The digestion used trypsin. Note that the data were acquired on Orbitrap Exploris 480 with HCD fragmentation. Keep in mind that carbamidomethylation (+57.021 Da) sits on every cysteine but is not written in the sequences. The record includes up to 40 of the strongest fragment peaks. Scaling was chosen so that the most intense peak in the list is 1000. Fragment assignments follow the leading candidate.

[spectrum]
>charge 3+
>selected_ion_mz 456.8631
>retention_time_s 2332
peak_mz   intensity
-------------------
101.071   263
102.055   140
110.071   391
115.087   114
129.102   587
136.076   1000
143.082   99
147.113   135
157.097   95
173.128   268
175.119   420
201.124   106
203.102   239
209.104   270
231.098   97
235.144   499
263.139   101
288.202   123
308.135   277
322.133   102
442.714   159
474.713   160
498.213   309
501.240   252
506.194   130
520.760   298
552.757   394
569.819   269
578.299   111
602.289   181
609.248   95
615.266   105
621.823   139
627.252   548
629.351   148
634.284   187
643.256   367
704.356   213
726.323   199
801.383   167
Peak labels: 175.119 y1, 498.213 y3, 627.252 y4, 726.323 y5, 506.194 b5, 643.256 b6, 322.133 b6++, 609.248 y4-H2O, 615.266 a6, 101.071 imm Q, 102.055 imm E, 110.071 imm H, 136.076 imm Y
Best hit: (-17.03)-QADHAHVEYCR
Certainty: 0.99
Modifications: cyclisation to pyroglutamate on the N-terminus | Molecular formula: C57H81N19O19S | Calculated mass: 1367.5677 Da | Mass error: -0.2 ppm | Share of listed intensity explained: 42% | Backbone bonds with an ion: 5 of 10 | Measured neutral mass: 1367.567 Da